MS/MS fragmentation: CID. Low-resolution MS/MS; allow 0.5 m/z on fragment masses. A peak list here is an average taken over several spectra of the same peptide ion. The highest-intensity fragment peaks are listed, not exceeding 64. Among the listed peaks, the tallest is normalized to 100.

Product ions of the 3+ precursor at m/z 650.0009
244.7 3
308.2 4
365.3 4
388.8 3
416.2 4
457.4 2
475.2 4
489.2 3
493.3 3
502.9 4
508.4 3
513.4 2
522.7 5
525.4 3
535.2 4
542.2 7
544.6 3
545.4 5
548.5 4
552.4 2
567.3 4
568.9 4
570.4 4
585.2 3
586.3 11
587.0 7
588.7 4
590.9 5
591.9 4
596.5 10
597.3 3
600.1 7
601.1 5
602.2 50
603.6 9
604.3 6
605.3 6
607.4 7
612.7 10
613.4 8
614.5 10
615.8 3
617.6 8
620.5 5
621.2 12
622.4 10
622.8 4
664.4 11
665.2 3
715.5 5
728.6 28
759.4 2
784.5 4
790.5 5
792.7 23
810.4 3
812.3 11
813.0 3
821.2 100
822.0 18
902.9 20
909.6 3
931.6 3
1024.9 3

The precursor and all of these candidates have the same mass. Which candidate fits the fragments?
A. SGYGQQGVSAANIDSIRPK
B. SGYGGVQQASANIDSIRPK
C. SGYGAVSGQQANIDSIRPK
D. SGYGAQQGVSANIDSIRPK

A, that is, SGYGQQGVSAANIDSIRPK. Matched fragment ions of the b and y series: 13 for A, 9 for B, 10 for C and 8 for D.

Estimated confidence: 0.99
Annotation:
308.2,b3
475.2,b5-H2O
493.3,b5
513.4,y4
586.3,y11²⁺
602.2,y17³⁺
617.6,b13²⁺
621.2,b6
664.4,y13²⁺
715.5,y6
728.6,y14²⁺
792.7,y15²⁺
812.3,y16-H2O²⁺ or y16-NH3²⁺
821.2,y16²⁺
902.9,y17²⁺